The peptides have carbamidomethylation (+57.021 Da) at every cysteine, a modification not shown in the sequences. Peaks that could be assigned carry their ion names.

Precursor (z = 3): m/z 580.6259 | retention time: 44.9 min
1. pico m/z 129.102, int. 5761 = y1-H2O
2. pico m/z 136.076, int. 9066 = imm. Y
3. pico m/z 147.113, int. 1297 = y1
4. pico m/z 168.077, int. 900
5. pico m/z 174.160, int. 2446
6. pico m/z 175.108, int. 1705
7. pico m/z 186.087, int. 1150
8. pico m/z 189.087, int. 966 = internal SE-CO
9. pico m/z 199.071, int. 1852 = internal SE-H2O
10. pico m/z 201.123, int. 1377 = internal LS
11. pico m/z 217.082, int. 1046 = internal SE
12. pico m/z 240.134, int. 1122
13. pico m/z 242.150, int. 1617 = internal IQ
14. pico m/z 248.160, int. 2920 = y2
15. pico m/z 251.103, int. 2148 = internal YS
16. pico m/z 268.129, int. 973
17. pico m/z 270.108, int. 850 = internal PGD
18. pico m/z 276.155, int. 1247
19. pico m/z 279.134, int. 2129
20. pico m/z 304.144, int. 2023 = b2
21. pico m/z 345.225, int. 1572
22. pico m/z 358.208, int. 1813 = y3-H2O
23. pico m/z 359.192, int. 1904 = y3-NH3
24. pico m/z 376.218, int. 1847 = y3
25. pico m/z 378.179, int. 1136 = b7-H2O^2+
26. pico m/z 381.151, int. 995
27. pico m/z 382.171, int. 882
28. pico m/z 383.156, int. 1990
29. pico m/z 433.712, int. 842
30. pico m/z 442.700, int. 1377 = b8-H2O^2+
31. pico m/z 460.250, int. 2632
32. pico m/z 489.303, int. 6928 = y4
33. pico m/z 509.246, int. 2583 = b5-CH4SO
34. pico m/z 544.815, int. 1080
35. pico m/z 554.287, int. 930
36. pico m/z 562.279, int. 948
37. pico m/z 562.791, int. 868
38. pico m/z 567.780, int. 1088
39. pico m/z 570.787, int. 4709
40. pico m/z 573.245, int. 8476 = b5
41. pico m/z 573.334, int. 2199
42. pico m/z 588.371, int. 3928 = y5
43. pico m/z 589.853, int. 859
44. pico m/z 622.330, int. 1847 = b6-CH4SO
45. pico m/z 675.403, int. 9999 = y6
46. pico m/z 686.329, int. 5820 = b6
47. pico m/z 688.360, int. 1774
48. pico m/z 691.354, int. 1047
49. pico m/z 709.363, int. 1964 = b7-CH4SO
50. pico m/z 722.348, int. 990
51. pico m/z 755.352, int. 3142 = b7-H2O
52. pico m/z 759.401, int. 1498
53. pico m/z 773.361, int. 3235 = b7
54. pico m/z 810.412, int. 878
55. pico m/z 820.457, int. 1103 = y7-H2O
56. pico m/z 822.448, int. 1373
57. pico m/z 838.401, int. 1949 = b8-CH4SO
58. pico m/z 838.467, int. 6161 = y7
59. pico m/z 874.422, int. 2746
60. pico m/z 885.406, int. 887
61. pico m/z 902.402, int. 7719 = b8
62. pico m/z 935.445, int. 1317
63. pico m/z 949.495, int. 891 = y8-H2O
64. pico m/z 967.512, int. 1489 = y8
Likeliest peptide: RM[Oxidation]PGDLSEYSVIQTK, 99%
Precursor error: -0.1 ppm
Share of listed intensity explained: 70%
Observed mass: 1738.856 Da

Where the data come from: Digestion of the proteins employed trypsin. For these measurements the instrument was Q Exactive HF.